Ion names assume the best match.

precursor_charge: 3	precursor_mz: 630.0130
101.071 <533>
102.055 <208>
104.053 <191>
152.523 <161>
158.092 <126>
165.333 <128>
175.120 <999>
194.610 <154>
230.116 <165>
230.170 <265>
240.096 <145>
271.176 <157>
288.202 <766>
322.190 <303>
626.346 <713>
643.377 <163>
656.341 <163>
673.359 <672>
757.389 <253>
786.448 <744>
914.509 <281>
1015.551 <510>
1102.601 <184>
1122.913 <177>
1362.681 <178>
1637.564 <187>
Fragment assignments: 175.120 is y1 +R; 288.202 is y2 +L; 673.359 is y5 +QQE; 786.448 is y6 +L; 914.509 is y7 +Q; 1015.551 is y8 +T; 643.377 is b3 +[TMT6plex]-RQE; 322.190 is b3^2; 1102.601 is b7; 158.092 is y1-NH3; 271.176 is y2-NH3; 656.341 is y5-NH3; 626.346 is b3-NH3; 757.389 is b4-NH3; 230.116 is internal-TQ; 101.071 is imm. Q; 102.055 is imm. E; 104.053 is imm. M; 230.170 is tag ion
Possible peptides:
1) [TMT6plex]-RQEMVTQLQQELR | 99%
Calculated mass: 1887.0199 Da | Precursor error: -1.5 ppm | Share of listed intensity explained: 87% | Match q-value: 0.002 | From protein: Tyrosine-protein kinase Fes/Fps (FES, P07332) | Organism: Homo sapiens | Observed mass: 1887.017 Da

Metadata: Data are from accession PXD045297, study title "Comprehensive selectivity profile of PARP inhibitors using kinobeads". The sample comes from Homo sapiens. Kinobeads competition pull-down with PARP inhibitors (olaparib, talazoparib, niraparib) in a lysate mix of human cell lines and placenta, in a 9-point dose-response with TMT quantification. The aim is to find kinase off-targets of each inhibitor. Experimental condition: material: lysate mix of HEK293, K-562, HepG2 cells and placenta; method: kinobeads pull-down, TMT labelled. Proteolysis was carried out with trypsin.